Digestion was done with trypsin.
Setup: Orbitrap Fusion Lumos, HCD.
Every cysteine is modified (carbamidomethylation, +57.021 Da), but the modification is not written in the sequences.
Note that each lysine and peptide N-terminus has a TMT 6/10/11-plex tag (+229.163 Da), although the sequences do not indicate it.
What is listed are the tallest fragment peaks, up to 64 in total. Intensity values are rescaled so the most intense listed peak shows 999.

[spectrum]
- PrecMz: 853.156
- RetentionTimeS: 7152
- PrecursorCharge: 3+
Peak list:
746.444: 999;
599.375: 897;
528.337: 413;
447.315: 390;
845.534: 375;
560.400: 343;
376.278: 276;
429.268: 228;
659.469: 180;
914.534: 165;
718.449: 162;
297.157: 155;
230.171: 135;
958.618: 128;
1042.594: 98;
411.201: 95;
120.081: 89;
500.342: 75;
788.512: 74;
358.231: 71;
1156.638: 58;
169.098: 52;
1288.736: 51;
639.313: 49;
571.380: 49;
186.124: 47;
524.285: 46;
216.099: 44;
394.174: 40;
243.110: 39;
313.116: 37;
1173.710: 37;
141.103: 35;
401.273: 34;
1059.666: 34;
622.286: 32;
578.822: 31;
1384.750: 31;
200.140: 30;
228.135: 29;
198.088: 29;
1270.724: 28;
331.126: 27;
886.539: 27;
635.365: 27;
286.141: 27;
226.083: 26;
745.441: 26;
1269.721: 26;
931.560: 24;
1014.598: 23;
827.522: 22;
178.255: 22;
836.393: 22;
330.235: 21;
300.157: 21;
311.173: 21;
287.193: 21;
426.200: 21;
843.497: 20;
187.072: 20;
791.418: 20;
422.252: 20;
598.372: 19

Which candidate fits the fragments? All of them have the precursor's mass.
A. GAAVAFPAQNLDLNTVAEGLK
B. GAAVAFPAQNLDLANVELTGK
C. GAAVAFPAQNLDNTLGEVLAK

C.

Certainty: confident
Ions assigned: 376.278 -> y1 | 447.315 -> y2 | 560.400 -> y3 | 659.469 -> y4 | 330.235 -> y4++ | 788.512 -> y5 | 845.534 -> y6 | 958.618 -> y7 | 1059.666 -> y8 | 1173.710 -> y9 | 1288.736 -> y10 | 287.193 -> b1 | 358.231 -> b2 | 429.268 -> b3 | 528.337 -> b4 | 599.375 -> b5 | 746.444 -> b6 | 843.497 -> b7 | 914.534 -> b8 | 1042.594 -> b9 | 1156.638 -> b10 | 1269.721 -> b11 | 1384.750 -> b12 | 827.522 -> y6-H2O | 1270.724 -> y10-H2O | 401.273 -> a3 | 500.342 -> a4 | 571.380 -> a5 | 718.449 -> a6 | 886.539 -> a8 | 1014.598 -> a9 | 141.103 -> internal PA-CO | 169.098 -> internal PA | 187.072 -> internal GE | 198.088 -> internal NT-H2O | 200.140 -> internal NL-CO | 216.099 -> internal NT | 228.135 -> internal NL | 243.110 -> internal QN | 286.141 -> internal GEV | 297.157 -> internal PAQ | 300.157 -> internal LGE | 313.116 -> internal DNT-H2O | 331.126 -> internal DNT | 411.201 -> internal PAQN | 524.285 -> internal PAQNL | 639.313 -> internal PAQNLD | 120.081 -> F immonium | 230.171 -> tag ion